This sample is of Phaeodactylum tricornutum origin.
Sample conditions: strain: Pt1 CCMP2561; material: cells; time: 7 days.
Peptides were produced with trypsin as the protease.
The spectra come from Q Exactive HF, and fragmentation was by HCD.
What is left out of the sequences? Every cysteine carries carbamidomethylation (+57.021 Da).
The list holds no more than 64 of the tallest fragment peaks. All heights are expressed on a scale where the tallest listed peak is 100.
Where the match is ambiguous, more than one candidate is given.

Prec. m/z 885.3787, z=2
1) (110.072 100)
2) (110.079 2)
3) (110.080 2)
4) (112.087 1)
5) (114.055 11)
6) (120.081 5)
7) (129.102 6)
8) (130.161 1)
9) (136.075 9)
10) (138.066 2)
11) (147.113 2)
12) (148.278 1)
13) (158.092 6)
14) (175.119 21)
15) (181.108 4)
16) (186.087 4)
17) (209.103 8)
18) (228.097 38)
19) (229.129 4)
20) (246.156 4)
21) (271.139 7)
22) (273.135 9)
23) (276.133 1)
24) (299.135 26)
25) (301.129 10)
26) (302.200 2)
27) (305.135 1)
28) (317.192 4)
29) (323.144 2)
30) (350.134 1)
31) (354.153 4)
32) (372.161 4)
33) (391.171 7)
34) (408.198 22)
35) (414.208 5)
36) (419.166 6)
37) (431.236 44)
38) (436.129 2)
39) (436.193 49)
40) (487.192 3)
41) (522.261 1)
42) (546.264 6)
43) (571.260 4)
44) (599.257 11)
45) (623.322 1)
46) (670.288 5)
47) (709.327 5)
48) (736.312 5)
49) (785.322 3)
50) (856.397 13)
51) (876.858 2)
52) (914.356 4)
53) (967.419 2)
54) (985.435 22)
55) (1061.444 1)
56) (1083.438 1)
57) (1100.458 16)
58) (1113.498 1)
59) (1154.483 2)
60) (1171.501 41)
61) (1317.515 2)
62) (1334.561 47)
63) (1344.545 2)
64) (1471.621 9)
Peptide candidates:
  (ac)-ANAHYADEFYDNAAR, 99%
Modified residues: acetylation on the N-terminus
Elemental formula: C77H104N22O27
Monoisotopic mass: 1768.7441 Da
Error: -0.7 ppm
Matched intensity: 93%
Cleavages seen: 14 of 14
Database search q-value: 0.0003
Protein: Plant heme peroxidase family profile domain-containing protein (PTTT1_LOCUS8944, A0A8J9S1J7)
Location: 2-16
Protein's organism: Phaeodactylum tricornutum
Precursor neutral mass: 1768.743 Da
Order not shown by the fragments: none
Peak assignments: y1 +R = 175.119 | y2 +A = 246.156 | y3 +A = 317.192 | y4 +N = 431.236 | y5 +D = 546.264 | y6 +Y = 709.327 | y7 +F = 856.397 | y8 +E = 985.435 | y9 +D = 1100.458 | y10 +A = 1171.501 | y11 +Y = 1334.561 | y12 +H = 1471.621 | y12^2 = 736.312 | b1 +(ac)-A = 114.055 | b2 +N = 228.097 | b3 +A = 299.135 | b4 +H = 436.193 | b5 +Y = 599.257 | b6 +A = 670.288 | b7 +D = 785.322 | b8 +E = 914.356 | y1-17 = 158.092 | y2-17 = 229.129 | y4-17 = 414.208 | y8-18 = 967.419 | y9-17 = 1083.438 | y10-17 = 1154.483 | b4-17 = 419.166 | a3 = 271.139 | a4 = 408.198 | a5 = 571.260 | prec-17^2 = 876.858 | int. AH-28 = 181.108 | int. NA = 186.087 | int. AH = 209.103 | int. HY-28 = 273.135 | int. HY = 301.129 | int. NAH = 323.144 | int. YAD = 350.134 | int. HYAD = 487.192 | imm(H) = 110.072 | imm(R-17) = 112.087 | imm(F) = 120.081 | imm(Y) = 136.075